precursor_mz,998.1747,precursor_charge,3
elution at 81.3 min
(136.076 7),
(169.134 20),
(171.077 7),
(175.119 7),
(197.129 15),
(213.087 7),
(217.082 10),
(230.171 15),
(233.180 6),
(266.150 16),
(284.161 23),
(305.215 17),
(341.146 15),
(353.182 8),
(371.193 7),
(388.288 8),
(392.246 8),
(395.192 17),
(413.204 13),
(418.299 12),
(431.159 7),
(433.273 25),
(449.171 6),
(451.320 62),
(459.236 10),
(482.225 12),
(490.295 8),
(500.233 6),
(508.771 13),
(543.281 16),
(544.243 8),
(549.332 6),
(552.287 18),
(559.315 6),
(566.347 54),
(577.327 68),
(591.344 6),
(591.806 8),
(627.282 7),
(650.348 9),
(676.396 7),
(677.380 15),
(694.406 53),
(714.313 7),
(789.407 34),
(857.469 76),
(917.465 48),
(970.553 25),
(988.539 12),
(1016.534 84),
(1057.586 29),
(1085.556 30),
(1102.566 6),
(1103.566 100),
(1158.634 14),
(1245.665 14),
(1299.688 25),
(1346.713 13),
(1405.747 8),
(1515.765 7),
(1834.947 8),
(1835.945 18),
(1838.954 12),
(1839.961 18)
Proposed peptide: [TMTpro]-QGSPDQVSPVSEMTSTSLYQDK[TMTpro]
Confidence in the match: 0.99
Could also be: none close
PTMs: a TMTpro tag on the N-terminus and a TMTpro tag on K22
Elemental formula: C115[13C]14H208N28[15N]4O46S
Calculated monoisotopic mass: 2991.4992 Da
Precursor error: +1.0 ppm
Order not shown by the fragments: P4-D5, P9-V10, S11-E12
Peak labels:
m/z 136.076: immonium Y
m/z 169.134: int PV-CO
m/z 197.129: int PV
m/z 213.087: int PD
m/z 217.082: int SE
m/z 266.150: int VSP-H2O
m/z 284.161: int VSP
m/z 305.215: tag ion
m/z 341.146: int PDQ
m/z 371.193: int SPVS
m/z 413.204: int PVSE
m/z 433.273: b1
m/z 449.171: int SEMT
m/z 451.320: y1
m/z 490.295: b2
m/z 544.243: int PVSEM
m/z 549.332: a3
m/z 559.315: b3-H2O
m/z 566.347: y2
m/z 577.327: b3
m/z 676.396: y3-H2O
m/z 677.380: y3-NH3
m/z 694.406: y3
m/z 789.407: b5
m/z 857.469: y4
m/z 917.465: b6
m/z 970.553: y5
m/z 988.539: a7
m/z 1016.534: b7
m/z 1057.586: y6
m/z 1085.556: b8-H2O
m/z 1102.566: y17++
m/z 1103.566: b8
m/z 1158.634: y7
m/z 1245.665: y8
m/z 1299.688: b10
m/z 1346.713: y9
m/z 1515.765: b12

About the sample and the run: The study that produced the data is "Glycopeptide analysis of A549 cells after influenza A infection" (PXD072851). Sample conditions: organism: Homo sapiens; influenza A virus; strain: A549; material: cells; fraction: F14. Protein digestion was performed with trypsin. Fragmentation type: HCD.